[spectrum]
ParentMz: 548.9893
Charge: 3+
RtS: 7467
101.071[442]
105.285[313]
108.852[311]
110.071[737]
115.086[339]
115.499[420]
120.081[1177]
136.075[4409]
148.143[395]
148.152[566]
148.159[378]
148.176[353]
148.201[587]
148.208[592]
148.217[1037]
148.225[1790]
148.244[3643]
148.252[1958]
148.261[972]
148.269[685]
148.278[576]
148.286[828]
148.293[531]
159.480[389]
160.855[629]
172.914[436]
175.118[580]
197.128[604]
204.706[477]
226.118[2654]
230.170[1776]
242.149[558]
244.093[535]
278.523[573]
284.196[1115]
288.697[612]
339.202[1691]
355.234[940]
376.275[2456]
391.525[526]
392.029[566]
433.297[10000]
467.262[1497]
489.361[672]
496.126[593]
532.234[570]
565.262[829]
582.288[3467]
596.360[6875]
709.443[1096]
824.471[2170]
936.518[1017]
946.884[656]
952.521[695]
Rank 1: LGLAPQIQDLYGK[TMT6plex], 0.99
Elemental formula: C73[13C]4H126N17[15N]O21
Cleavages seen: 8 of 12
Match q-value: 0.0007
Order taken from the database: L1-L3, P5-I7
Fragment ions: 433.297 [y2], 596.360 [y3], 136.075 [immonium Y], 582.288 [internal-PQIQD], 226.118 [internal-PQ], 376.275 [y1], 824.471 [y5], 230.170 [intact tag], 339.202 [internal-PQI], 467.262 [internal-PQIQ], 284.196 [b3], 709.443 [y4], 936.518 [b9], 355.234 [b4], 952.521 [y6], 242.149 [internal-QI], 244.093 [internal-QD], 101.071 [immonium Q]

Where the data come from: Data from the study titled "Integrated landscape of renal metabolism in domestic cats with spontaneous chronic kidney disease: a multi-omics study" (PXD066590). This one is from Felis catus. Conditions of this sample: material: kidney medulla. enzyme=trypsin. Which instrument? Orbitrap Fusion Lumos.